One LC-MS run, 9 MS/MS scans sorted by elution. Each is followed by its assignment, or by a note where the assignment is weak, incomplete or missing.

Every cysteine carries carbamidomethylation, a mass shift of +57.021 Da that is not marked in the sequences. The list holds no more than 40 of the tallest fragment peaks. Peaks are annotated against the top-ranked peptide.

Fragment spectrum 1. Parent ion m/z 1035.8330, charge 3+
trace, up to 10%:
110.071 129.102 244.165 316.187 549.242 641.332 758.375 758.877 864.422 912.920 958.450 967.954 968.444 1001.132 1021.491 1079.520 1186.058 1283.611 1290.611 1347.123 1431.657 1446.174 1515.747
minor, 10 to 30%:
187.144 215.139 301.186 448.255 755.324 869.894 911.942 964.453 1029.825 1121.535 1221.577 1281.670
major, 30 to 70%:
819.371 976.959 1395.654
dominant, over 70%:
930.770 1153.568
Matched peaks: y2 = 244.165 | y3 = 301.186 | y4 = 448.255 | y10 = 1153.568 | y11 = 1281.670 | y11^2 = 641.332 | y15^2 = 911.942 | y19^2 = 1121.535 | y20^2 = 1186.058 | y21^2 = 1221.577 | y24^2 = 1347.123 | y25^2 = 1395.654 | y25^3 = 930.770 | y26^2 = 1446.174 | y26^3 = 964.453 | b2 = 215.139 | b3 = 316.187 | b9 = 864.422 | b13 = 1283.611 | b17^2 = 912.920 | b18^2 = 976.959 | b26^2 = 1431.657 | y1-18 = 129.102 | b18-18^2 = 967.954 | b18-17^2 = 968.444 | a2 = 187.144 | precursor-18^3 = 1029.825 | int(PGGHAE) = 549.242 | H immonium = 110.071
Rank 1: TLTPGGHAEHD(-h2o)GKPFCHKPCYATLFGPK, 35%
Precursor neutral mass: 3104.477 Da

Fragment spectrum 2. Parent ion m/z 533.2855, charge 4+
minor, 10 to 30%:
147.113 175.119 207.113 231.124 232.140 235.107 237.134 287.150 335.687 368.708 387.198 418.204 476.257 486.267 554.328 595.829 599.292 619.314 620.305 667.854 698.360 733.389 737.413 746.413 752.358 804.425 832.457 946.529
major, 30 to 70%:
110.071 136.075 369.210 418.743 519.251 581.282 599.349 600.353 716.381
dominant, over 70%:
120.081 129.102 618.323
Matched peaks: y1 = 175.119 | y2 = 232.140 | y4 = 418.204 | y5 = 519.251 | y6 = 618.323 | y7 = 746.413 | y9 = 946.529 | y11^2 = 595.829 | y13^2 = 667.854 | y14^2 = 716.381 | b5 = 599.292 | b6 = 698.360 | b5-18 = 581.282 | int(HV) = 237.134 | H immonium = 110.071 | F immonium = 120.081
Rank 1: FADKHVPGSPFTVKVTGEGR with an M+1 precursor, 99%
PTMs: none
Precursor neutral mass: 2129.113 Da (M+1 peak)
Order not shown by the fragments: F1-H5, G8-S9, P10-F11, T12-V13, G17-E18

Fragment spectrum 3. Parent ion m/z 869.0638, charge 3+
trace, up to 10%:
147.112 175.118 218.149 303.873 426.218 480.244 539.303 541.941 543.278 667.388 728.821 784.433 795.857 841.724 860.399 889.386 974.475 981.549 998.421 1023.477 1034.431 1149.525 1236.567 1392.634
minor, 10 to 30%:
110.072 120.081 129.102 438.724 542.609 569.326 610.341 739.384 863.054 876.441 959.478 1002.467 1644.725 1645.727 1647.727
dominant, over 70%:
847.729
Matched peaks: y1 = 175.118 | y3 = 426.218 | y4 = 539.303 | y5 = 610.341 | y6 = 739.384 | y7 = 876.441 | y7^2 = 438.724 | y8 = 1023.477 | y12^2 = 728.821 | b7 = 889.386 | b8 = 1002.467 | b10 = 1236.567 | b16^2 = 998.421 | y8-64 = 959.478 | y12-64 = 1392.634 | a8 = 974.475 | precursor-64^3 = 847.729 | precursor-18^3 = 863.054 | H immonium = 110.072 | F immonium = 120.081
Rank 1: SRW(diox)QQGNIFSCSVM(ox)HEALHNR, 80%
Precursor neutral mass: 2604.170 Da

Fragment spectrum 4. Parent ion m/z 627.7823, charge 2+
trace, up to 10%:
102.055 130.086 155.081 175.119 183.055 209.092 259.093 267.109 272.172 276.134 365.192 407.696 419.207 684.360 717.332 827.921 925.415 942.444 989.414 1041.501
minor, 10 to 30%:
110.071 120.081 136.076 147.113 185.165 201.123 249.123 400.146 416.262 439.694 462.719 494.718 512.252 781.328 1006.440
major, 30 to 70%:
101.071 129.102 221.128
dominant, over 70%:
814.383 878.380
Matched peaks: y1 = 175.119 | y2 = 272.172 | y3 = 419.207 | y6 = 781.328 | y7 = 878.380 | y7^2 = 439.694 | y8 = 1006.440 | b2 = 249.123 | y6-64 = 717.332 | y7-64 = 814.383 | y7-64^2 = 407.696 | y8-64 = 942.444 | y8-17 = 989.414 | y8-18^2 = 494.718 | a2 = 221.128 | int(PG) = 155.081 | int(FQ) = 276.134 | Q immonium = 101.071 | F immonium = 120.081
Rank 1: TFQPGSW(diox)M(ox)PR, 85%
PTMs: dioxidation on W7 and oxidation on M8
Precursor neutral mass: 1253.550 Da
Order not shown by the fragments: T1-F2, G5-W7

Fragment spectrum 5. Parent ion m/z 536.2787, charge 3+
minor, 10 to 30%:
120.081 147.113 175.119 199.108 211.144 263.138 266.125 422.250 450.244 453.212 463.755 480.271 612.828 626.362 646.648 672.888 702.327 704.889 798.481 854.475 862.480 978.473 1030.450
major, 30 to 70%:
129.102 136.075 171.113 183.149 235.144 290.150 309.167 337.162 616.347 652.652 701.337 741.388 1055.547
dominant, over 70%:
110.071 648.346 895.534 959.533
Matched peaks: y1 = 147.113 | y6 = 626.362 | y7 = 741.388 | y8 = 854.475 | y10 = 1055.547 | b2 = 290.150 | b3 = 453.212 | y1-18 = 129.102 | H immonium = 110.071 | Y immonium = 136.075
Rank 1: VW(kyn)YVSNIDGTHIAK, 90%
PTMs: oxidation to kynurenine on W2
Precursor neutral mass: 1605.814 Da
Order not shown by the fragments: V1-W2, S5-N6, G9-A13

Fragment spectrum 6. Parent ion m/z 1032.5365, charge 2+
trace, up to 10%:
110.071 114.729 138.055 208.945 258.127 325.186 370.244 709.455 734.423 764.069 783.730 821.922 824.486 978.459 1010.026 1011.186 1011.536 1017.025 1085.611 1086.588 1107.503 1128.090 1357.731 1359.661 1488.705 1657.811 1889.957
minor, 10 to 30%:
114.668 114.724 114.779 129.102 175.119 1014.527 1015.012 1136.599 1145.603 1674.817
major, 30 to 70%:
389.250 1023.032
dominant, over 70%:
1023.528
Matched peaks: y1 = 175.119 | y3 = 389.250 | y9 = 978.459 | y10 = 1107.503 | b3 = 370.244 | b9 = 1085.611 | b15 = 1674.817 | y12-17 = 1359.661 | precursor-18^2 = 1023.032 | precursor-17^2 = 1023.528
Rank 1: QKIMSVIREWGSGSDTLR with an M+1 precursor, 80%
Precursor neutral mass: 2063.058 Da (M+1 peak)

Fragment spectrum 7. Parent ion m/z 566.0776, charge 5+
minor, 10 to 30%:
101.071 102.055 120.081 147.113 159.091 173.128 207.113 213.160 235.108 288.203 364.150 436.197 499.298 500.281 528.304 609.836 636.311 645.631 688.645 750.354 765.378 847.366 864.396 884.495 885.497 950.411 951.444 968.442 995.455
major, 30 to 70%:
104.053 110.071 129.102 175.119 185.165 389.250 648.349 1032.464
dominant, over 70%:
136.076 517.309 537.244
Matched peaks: y1 = 175.119 | y2 = 288.203 | y3 = 389.250 | y4 = 517.309 | y5 = 648.349 | b2^2 = 129.102 | b6 = 765.378 | b15^3 = 645.631 | b16^2 = 1032.464 | b16^3 = 688.645 | y4-18 = 499.298 | y4-17 = 500.281 | int(YA-28) = 207.113 | int(YA) = 235.108 | int(YAE) = 364.150 | Q immonium = 101.071 | E immonium = 102.055 | M immonium = 104.053 | H immonium = 110.071 | Y immonium = 136.076 | W immonium = 159.091
Rank 1: KKETYDWYPNHHTYAELMQTLR with an M+2 precursor, 90%
PTMs: none
Precursor neutral mass: 2825.352 Da (M+2 peak)
Order not shown by the fragments: E3-D6, W7-A15

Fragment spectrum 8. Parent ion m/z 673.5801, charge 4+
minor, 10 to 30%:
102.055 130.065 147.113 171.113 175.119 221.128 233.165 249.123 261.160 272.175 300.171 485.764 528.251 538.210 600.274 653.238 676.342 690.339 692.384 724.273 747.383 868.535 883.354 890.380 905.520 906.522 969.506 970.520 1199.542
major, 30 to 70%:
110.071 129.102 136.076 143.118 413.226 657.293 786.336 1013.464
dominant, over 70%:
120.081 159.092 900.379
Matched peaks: y1 = 175.119 | y3 = 413.226 | y4 = 528.251 | y5 = 657.293 | y6 = 786.336 | y7 = 900.379 | y8 = 1013.464 | y9 = 1199.542 | y9^2 = 600.274 | b2 = 171.113 | b7 = 890.380 | b11^2 = 690.339 | y7-17 = 883.354 | a2 = 143.118 | int(TF-28) = 221.128 | int(FL-28) = 233.165 | int(TF) = 249.123 | int(FL) = 261.160 | int(IW-28) = 272.175 | int(IW) = 300.171 | E immonium = 102.055 | H immonium = 110.071 | F immonium = 120.081 | Y immonium = 136.076 | W immonium = 159.092
Rank 1: GIW(kyn)HNYDKTFLIWINEEDHTR, 80%
Precursor neutral mass: 2690.291 Da

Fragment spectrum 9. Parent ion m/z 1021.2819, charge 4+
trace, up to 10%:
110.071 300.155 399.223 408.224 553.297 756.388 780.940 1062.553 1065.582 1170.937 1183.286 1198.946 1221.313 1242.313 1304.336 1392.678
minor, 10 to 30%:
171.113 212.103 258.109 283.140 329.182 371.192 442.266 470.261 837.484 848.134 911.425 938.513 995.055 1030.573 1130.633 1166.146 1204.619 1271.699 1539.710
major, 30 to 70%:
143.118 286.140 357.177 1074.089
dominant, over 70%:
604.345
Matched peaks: y3 = 408.224 | y5 = 604.345 | y13^2 = 780.940 | y14^2 = 837.484 | y16^2 = 938.513 | y17^2 = 995.055 | y18^2 = 1030.573 | y19^2 = 1074.089 | y20^2 = 1130.633 | y21^2 = 1166.146 | y23^2 = 1271.699 | y23^3 = 848.134 | y32^3 = 1170.937 | y33^3 = 1204.619 | y34^3 = 1242.313 | y36^3 = 1304.336 | b2 = 171.113 | b3 = 286.140 | b4 = 357.177 | b5 = 470.261 | b8 = 756.388 | b14 = 1392.678 | b15 = 1539.710 | b18^2 = 911.425 | y19-17^2 = 1065.582 | b6-18 = 553.297 | a2 = 143.118 | a4 = 329.182 | a5 = 442.266 | int(PN) = 212.103 | int(ADA) = 258.109 | int(PNA) = 283.140 | int(DAL) = 300.155 | int(ADAL) = 371.192 | H immonium = 110.071
Rank 1: VADALTNAVAHVDDM(ox)PNALSALSDLHAHKLRVDPVNFK with an M+1 precursor, 90%
PTMs: oxidation on M15
Precursor neutral mass: 4081.098 Da (M+1 peak)
Order not shown by the fragments: V1-A2, N7-A8, V9-D14, P16-N17, S23-D24, H26-D33, P34-V35, N36-K38

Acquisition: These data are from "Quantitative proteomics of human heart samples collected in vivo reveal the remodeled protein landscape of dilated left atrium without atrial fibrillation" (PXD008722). The sample originates from Homo sapiens. Tissue homogenized, TCA precipitated, reduced/alkylated, Lys-C/trypsin in-solution digest, C18 SepPak desalting, high-pH reversed-phase prefractionation into 12 fractions; nano-LC C18 1 h gradient, Q Exactive HF, positive ESI, data-dependent Top12 HCD. Recorded for this sample: material: right atrium biopsy; clinical group: mitral valve regurgitation; fraction: 5. Proteins were subjected to digestion with trypsin. How were the ions fragmented? By HCD.